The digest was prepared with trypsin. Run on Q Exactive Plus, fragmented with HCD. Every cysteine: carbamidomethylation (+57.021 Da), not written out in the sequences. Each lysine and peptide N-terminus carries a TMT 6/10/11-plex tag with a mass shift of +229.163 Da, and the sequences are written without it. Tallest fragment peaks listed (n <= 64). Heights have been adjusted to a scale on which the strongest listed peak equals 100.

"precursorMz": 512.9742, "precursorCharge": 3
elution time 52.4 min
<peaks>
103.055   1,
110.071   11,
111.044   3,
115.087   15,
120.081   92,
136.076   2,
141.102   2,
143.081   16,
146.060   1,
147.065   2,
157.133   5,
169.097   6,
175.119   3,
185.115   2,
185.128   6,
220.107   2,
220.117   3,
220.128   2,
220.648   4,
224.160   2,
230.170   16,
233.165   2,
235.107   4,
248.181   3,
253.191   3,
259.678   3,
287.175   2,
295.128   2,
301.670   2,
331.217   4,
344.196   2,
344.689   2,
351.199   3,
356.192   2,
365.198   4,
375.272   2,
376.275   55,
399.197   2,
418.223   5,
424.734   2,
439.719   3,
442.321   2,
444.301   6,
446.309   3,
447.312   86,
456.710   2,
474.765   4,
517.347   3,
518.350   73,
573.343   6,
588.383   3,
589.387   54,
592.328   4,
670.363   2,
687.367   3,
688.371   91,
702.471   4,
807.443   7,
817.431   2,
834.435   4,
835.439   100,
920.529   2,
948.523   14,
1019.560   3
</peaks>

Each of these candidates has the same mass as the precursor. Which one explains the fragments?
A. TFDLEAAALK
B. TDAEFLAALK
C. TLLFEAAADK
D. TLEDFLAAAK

D
For the b and y ions, the match counts are 4 for A, 2 for B, 3 for C and 14 for D.

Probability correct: 99%
Assigned peaks: 115.087 AA-28 internal; 120.081 F immonium; 143.081 AA internal; 157.133 LA-28 internal; 185.128 LA internal; 224.160 y2^2; 230.170 intact tag; 259.678 y3^2; 331.217 b1; 376.275 y1; 444.301 b2; 447.312 y2; 518.350 y3; 573.343 b3; 589.387 y4; 670.363 b4-18; 688.371 b4; 702.471 y5; 807.443 a5; 817.431 b5-18; 835.439 b5; 920.529 a6; 948.523 b6; 1019.560 b7